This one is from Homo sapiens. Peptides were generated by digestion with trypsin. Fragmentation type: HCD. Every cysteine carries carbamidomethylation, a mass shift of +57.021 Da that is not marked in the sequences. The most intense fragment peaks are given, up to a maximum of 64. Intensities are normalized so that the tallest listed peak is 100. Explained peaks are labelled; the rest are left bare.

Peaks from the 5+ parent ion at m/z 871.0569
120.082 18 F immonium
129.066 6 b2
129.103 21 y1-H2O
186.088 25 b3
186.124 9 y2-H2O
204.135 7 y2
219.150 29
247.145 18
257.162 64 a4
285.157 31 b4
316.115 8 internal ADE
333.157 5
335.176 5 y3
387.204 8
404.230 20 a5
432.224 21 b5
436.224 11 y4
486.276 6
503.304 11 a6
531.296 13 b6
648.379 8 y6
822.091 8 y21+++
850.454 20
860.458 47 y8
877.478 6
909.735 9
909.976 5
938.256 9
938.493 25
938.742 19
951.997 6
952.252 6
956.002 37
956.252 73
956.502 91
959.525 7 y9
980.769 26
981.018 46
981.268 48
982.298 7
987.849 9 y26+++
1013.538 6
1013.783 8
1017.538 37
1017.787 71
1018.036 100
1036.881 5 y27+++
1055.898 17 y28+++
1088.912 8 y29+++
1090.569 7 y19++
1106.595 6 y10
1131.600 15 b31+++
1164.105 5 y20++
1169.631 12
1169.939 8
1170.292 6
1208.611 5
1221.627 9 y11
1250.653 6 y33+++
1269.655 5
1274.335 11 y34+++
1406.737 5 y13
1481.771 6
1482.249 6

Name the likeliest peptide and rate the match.
AGGVFVADEIQVGFGRVGKHFWAFQLQGKDFVPDIVTMGK (prob. 99%)

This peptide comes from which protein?
5-phosphohydroxy-L-lysine phospho-lyase (PHYKPL, Q8IUZ5), residues 239 to 278.

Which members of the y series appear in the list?
y2, y3, y4, y6, y8, y9, y10, y11, y13, y19, y20, y21, y26, y27, y28, y29, y33 and y34.